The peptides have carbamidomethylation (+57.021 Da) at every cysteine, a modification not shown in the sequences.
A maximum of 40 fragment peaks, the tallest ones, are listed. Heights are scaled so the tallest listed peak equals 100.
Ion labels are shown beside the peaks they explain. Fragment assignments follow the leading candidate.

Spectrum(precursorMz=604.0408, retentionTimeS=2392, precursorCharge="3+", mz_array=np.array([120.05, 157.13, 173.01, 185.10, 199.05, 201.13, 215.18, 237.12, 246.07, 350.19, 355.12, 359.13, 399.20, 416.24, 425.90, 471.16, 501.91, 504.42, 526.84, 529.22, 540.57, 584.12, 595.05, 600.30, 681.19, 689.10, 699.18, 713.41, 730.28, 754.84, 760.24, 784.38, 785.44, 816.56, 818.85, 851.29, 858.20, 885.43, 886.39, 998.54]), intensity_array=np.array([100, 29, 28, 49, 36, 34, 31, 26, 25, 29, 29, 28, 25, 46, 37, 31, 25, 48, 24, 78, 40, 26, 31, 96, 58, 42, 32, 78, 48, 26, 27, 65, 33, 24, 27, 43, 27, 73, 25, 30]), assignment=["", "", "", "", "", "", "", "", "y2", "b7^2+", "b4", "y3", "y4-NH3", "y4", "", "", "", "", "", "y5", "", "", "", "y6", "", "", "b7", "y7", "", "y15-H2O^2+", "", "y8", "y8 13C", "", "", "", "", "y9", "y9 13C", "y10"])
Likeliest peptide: IGIAEQSLLTALAIGLVK
Certainty: very strong
Formula: C83H148N20O24 | Precursor error: +1.7 ppm | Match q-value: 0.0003 | Observed mass: 1809.101 Da | Residues whose order the peaks leave open: I1-A4, E5-S7, V17-K18

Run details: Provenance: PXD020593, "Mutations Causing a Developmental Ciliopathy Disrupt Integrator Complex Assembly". Species in the dataset: Drosophila melanogaster and Homo sapiens. Recorded for this sample: strain: S2. The protein sample was treated with trypsin for digestion. Tandem mass spectra were obtained on Orbitrap Fusion. Fragment masses are of low resolution, good to about 0.5 m/z.